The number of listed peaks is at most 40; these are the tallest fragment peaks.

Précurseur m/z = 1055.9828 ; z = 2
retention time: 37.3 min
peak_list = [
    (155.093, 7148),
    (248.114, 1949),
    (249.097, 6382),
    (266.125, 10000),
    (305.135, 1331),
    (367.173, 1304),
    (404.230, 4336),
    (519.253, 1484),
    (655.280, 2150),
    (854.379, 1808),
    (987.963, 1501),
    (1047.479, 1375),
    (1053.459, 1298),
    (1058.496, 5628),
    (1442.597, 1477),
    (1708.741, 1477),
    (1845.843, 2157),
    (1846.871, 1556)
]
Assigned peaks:
m/z 404.230: y3 +WAK
m/z 519.253: y4 +D
m/z 1058.496: y9
m/z 1845.843: y16
m/z 266.125: b2 +HQ
m/z 367.173: b3 +T
m/z 1053.459: b9
m/z 854.379: b15^2
m/z 248.114: b2-H2O
m/z 249.097: b2-NH3
m/z 1047.479: precursor-NH3^2
Assignment: HQTVEQNTDGRNPDDWAK [90%]
Chemical formula: C87H131N29O33; Theoretical neutral mass: 2109.9464 Da; Precursor mass error: +2.2 ppm; Cleavages seen: 5 of 17; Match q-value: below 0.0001; Protein match: Serotransferrin (TF, P27425); Residues: 562-579; Organism: Equus caballus; Observed mass: 2109.951 Da; Order taken from the database: H1-Q2, V4-D9, G10-D14, W16-K18

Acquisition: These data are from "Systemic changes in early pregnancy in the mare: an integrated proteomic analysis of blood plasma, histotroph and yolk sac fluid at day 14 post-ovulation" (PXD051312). This one is from Equus caballus. For digestion, trypsin was used. Method used for fragmentation: HCD.